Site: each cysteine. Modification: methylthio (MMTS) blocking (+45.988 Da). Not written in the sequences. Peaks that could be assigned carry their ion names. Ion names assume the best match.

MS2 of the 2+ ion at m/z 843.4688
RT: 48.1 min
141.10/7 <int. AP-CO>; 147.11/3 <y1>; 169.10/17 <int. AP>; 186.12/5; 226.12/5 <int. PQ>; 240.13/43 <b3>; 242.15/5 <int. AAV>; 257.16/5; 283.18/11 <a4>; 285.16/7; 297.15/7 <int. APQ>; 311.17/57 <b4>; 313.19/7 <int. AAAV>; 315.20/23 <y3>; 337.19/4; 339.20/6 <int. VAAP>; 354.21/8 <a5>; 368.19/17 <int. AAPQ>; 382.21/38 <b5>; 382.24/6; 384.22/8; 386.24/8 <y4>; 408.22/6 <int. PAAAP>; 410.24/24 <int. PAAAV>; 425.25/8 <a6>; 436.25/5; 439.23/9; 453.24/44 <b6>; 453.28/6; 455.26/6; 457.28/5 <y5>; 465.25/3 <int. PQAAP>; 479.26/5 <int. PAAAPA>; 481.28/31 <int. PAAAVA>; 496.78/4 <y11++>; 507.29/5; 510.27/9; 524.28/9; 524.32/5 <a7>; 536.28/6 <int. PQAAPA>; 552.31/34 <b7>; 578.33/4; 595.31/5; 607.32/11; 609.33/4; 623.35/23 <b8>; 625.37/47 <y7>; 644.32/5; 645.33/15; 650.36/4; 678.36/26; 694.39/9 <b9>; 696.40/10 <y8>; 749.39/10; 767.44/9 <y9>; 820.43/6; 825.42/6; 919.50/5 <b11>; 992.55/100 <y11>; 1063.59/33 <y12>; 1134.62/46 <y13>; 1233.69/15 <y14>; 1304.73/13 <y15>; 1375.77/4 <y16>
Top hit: AAPAAAVAAPQAAPAAAPAK - 0.98
Modifications: none
Calculated mass: 1684.9261 Da
Bonds covered: 14 of 19
Neutral mass: 1684.923 Da
Peptide ends: one end was not made by the enzyme
Residues whose order the peaks leave open: A1-P3, P10-Q11, P14-A15, P18-A19

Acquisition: Sample organism: Marchantia polymorpha. enzyme=trypsin. Acquired on Orbitrap Exploris 480 with HCD.